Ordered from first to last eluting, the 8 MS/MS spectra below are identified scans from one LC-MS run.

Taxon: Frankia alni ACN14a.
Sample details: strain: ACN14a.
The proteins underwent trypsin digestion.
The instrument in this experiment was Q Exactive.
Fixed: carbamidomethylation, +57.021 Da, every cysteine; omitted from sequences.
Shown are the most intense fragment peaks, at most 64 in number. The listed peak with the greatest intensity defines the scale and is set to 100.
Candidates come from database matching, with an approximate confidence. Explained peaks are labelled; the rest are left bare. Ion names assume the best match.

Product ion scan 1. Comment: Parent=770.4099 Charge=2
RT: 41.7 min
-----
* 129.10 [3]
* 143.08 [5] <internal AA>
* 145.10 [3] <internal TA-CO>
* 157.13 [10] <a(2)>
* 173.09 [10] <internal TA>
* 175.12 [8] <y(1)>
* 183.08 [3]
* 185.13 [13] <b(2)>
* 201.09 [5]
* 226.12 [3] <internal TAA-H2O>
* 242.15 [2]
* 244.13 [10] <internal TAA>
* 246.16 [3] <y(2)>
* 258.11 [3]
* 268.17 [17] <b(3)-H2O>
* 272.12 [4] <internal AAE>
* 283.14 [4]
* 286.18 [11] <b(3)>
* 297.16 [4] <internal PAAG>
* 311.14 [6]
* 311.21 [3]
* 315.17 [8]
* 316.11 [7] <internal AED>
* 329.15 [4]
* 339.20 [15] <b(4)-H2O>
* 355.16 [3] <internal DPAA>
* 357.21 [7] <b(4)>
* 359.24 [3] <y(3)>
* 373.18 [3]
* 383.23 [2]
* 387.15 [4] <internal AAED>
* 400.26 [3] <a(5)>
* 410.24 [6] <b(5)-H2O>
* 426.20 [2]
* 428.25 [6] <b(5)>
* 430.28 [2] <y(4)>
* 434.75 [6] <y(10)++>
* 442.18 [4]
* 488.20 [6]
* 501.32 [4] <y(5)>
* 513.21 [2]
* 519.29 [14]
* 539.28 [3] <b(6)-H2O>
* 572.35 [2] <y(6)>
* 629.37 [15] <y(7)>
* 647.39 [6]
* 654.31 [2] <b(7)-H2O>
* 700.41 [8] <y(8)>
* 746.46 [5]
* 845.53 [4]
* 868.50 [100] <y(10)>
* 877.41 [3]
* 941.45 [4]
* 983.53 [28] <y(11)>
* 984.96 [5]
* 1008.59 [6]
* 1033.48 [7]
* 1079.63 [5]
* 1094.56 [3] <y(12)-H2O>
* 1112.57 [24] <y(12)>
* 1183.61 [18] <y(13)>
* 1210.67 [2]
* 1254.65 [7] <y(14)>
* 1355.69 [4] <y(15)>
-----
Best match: ALTAAEDPAAGAAALAR [high]
Formula: C65H110N20O23 | Matched intensity: 76% | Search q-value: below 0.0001 | Protein match: Thiamine-phosphate synthase (thiE, Q0RFM7) | Position in protein: 200-216
Likely interfering peptide: EAGAMAYVVKPFQK, charge 2, m/z 769.91; its peaks: 201.09: b(2), 258.11: b(3), 329.15: b(4), 519.29: y(4), 647.39: y(5), 746.46: y(6), 845.53: y(7), 1008.59: y(8), 1079.63: y(9), 1210.67: y(10)

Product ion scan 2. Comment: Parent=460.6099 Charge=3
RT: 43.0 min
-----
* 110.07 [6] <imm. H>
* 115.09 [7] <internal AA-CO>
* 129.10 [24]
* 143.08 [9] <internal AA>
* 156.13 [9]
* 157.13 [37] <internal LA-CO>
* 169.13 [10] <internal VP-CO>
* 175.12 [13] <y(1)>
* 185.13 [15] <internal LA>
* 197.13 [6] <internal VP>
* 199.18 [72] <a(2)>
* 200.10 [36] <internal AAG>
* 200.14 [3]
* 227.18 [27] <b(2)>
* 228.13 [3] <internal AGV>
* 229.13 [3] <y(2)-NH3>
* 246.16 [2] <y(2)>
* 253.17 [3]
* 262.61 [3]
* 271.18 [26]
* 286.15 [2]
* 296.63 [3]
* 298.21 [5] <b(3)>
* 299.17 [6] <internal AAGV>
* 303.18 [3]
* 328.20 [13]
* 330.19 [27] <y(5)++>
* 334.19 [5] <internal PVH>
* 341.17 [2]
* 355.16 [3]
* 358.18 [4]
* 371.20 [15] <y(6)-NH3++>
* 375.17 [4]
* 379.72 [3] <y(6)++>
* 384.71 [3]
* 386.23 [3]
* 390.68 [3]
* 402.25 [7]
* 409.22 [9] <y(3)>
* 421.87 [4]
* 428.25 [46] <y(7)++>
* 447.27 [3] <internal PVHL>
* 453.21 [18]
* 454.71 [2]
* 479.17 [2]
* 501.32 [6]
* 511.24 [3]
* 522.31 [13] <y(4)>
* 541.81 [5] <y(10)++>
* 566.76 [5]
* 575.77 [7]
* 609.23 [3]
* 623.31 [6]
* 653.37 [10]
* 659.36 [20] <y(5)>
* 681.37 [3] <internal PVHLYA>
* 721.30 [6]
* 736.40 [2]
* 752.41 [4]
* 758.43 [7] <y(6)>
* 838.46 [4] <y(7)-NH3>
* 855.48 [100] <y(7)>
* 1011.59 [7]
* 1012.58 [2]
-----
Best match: LLAAGVPVHLYAR [high]
Formula: C65H106N18O15 | Matched intensity: 72% | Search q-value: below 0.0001 | Protein match: Reductase (FRAAL2471, Q0RMX6) | Position in protein: 9-21

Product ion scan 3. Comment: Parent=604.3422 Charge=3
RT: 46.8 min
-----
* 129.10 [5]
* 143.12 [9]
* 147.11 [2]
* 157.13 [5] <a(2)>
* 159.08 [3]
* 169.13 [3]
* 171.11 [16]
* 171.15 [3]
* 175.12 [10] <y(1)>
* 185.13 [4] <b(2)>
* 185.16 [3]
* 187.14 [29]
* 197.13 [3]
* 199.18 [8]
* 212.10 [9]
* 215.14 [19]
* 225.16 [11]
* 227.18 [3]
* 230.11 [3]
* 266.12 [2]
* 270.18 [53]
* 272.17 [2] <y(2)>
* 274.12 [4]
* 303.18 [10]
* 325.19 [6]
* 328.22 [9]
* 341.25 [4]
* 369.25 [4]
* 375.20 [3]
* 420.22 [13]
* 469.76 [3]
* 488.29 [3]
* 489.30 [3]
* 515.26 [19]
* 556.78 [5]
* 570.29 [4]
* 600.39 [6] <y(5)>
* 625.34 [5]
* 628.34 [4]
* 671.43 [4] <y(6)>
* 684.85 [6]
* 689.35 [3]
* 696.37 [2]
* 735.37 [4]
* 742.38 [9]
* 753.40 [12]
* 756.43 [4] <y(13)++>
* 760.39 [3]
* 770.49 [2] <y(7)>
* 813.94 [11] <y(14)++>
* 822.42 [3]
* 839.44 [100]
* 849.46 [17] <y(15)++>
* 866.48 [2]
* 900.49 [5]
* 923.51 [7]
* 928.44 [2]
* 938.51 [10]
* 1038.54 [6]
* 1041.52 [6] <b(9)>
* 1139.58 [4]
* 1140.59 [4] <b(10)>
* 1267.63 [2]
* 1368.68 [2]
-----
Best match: IADEDRLLDVASKLPR [fairly high]
Formula: C78H135N23O26 | Matched intensity: 14% | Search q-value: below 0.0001 | Protein match: DNA 3'-5' helicase (FRAAL6329, Q0RC75) | Position in protein: 158-173
Likely interfering peptide: TILITGATDGLGAHLAER, charge 3, m/z 603.67; its peaks: 215.14: b(2), 328.22: b(3), 375.20: y(3), 488.29: y(4), 753.40: y(7), 866.48: y(8), 923.51: y(9), 1038.54: y(10), 1139.58: y(11), 1368.68: y(14)

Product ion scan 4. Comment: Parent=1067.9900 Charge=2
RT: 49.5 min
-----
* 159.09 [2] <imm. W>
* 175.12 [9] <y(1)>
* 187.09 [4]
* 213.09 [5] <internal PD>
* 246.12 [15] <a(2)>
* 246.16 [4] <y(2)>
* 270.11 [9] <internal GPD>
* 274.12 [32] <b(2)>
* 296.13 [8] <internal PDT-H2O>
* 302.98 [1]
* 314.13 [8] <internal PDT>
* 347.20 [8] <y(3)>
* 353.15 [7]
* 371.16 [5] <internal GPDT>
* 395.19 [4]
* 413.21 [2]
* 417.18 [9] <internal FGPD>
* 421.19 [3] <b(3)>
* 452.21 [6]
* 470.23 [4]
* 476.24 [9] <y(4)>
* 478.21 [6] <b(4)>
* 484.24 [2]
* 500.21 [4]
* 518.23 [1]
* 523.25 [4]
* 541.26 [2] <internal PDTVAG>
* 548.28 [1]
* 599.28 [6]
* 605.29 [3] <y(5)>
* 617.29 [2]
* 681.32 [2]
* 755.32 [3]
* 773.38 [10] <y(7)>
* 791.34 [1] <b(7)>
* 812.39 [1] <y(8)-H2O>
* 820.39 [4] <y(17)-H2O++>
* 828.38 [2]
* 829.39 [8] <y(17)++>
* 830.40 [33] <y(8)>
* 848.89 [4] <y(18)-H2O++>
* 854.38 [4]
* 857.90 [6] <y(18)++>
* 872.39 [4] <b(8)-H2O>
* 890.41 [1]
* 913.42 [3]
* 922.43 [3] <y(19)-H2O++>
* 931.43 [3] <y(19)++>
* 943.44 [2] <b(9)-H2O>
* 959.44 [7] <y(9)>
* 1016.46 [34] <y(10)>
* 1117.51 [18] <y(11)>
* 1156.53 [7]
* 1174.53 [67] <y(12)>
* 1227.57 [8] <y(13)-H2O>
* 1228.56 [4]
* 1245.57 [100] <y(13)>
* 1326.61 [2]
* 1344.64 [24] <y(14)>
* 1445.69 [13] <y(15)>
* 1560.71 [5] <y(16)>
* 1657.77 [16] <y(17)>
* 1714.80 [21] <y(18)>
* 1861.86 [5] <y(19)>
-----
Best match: SWFGPDTVAGTGEGPAEETAR [high]
Formula: C92H135N25O34 | Matched intensity: 87% | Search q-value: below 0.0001 | Protein match: PPM-type phosphatase domain-containing protein (FRAAL1846, Q0RPN4) | Position in protein: 535-555

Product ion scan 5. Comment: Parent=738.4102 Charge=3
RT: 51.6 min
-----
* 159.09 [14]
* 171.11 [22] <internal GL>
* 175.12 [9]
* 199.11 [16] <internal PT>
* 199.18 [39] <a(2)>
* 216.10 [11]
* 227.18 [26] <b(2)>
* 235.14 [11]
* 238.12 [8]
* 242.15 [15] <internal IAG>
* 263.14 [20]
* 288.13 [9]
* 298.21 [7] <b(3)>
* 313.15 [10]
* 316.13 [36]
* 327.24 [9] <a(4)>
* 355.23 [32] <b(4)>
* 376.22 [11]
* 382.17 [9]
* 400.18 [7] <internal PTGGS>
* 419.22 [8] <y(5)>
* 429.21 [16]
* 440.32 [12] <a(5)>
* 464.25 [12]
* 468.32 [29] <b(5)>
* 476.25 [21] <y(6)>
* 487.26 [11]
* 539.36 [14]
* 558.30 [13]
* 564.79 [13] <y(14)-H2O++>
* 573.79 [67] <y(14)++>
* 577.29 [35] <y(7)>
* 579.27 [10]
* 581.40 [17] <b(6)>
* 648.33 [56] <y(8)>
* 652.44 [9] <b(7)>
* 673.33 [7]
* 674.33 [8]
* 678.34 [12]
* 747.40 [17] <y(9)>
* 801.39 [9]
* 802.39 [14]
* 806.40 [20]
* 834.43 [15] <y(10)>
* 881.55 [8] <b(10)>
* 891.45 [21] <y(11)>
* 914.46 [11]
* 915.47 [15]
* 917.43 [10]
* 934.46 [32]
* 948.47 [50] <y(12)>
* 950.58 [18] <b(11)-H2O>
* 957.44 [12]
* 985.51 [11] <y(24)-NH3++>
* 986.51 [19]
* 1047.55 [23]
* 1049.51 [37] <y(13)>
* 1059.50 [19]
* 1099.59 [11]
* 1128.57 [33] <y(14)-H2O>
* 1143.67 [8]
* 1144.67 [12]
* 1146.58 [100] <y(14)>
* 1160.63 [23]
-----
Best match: LIAGLIATGASVPTGGSVATGGGSAK [high]
Formula: C95H165N27O33 | Matched intensity: 61% | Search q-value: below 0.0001 | Protein match: Uncharacterized protein (FRAAL5860, Q0RDH7) | Position in protein: 268-293
Likely interfering peptide: WELLQQVDTSTR, charge 2, m/z 738.38; its peaks: 175.12: y(1), 316.13: b(2), 429.21: b(3), 464.25: y(4), 579.27: y(5), 678.34: y(6), 806.40: y(7), 934.46: y(8), 1047.55: y(9), 1160.63: y(10)

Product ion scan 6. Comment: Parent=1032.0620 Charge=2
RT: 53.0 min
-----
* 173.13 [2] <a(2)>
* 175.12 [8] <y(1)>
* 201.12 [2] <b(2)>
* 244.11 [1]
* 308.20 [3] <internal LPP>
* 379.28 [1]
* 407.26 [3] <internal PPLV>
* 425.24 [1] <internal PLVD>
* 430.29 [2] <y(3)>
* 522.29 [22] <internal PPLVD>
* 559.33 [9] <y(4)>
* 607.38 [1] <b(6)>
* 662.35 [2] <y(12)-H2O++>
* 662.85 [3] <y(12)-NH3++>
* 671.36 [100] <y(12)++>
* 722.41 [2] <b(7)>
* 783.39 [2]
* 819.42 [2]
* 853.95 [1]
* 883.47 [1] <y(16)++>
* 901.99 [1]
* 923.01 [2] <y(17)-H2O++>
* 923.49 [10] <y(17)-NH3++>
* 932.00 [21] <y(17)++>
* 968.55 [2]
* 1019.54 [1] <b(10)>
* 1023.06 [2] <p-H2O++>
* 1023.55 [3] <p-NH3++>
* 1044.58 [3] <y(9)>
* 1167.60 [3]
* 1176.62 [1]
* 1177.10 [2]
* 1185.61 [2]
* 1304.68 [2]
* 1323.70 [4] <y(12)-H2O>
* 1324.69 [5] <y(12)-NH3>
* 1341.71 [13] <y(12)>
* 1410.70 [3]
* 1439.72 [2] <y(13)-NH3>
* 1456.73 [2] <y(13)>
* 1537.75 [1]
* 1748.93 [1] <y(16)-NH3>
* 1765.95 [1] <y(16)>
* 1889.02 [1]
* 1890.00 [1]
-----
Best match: SLPPLVDPAEGLTVDEVRR [fairly high]
Formula: C90H151N25O30 | Matched intensity: 89% | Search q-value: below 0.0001 | Protein match: Probable adenylyltransferase/sulfurtransferase MoeZ (moeB, Q0RD00) | Position in protein: 2-20

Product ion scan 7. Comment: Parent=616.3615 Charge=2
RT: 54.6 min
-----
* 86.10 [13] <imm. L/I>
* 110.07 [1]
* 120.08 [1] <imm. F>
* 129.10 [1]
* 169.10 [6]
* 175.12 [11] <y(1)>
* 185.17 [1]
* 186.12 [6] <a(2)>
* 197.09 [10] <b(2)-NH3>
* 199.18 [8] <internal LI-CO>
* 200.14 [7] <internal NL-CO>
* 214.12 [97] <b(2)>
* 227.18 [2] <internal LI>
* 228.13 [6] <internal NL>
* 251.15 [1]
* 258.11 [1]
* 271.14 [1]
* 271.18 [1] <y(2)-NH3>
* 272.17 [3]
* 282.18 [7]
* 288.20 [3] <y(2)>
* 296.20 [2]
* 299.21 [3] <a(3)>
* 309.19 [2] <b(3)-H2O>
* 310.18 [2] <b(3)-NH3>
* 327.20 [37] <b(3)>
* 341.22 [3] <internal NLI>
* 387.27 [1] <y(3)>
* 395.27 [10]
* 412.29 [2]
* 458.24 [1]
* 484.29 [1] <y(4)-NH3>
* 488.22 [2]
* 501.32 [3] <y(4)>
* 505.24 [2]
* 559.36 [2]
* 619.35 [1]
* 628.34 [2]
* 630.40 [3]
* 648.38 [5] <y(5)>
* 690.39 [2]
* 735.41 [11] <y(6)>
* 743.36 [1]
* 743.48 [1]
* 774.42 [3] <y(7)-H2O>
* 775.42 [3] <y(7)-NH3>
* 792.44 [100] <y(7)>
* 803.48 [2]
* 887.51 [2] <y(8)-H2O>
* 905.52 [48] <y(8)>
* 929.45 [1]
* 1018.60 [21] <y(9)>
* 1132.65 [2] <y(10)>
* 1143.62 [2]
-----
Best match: VNLIGSFNVIR [high]
Formula: C56H94N16O15 | Matched intensity: 88% | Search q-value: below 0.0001 | Protein match: Oxidoreductase (FRAAL4779, Q0RGG7) | Position in protein: 112-122

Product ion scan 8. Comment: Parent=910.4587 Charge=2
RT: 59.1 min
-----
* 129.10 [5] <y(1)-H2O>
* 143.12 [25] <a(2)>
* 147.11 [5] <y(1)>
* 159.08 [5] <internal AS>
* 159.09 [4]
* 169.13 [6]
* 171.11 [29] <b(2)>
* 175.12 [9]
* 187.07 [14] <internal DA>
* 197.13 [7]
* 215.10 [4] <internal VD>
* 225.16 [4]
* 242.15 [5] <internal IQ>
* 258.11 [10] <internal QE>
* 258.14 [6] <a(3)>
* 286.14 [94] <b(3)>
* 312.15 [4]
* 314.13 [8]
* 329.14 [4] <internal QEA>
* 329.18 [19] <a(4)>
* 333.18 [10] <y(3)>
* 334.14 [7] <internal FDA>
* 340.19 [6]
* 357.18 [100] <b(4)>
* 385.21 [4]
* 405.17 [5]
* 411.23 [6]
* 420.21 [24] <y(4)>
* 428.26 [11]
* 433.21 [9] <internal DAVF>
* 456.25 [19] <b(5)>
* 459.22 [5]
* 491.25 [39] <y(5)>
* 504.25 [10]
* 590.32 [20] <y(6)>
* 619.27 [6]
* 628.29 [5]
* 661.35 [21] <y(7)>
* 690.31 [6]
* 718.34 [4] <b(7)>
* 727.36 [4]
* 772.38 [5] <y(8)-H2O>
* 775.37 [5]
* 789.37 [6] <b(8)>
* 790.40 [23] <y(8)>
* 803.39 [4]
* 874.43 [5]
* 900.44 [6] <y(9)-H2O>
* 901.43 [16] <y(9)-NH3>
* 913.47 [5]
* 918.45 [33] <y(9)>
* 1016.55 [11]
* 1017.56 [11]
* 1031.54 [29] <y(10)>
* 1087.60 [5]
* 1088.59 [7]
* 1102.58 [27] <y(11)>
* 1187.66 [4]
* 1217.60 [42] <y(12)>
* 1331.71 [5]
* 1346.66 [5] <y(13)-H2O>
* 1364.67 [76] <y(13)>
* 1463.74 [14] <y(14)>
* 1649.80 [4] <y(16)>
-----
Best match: AVDAVFDAIQEAVASGEK [high]
Formula: C79H126N20O29 | Matched intensity: 82% | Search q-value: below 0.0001 | Protein match: DNA-binding protein HU-beta, NS1 (HU-1) (hupB, Q0RDK9) | Position in protein: 24-41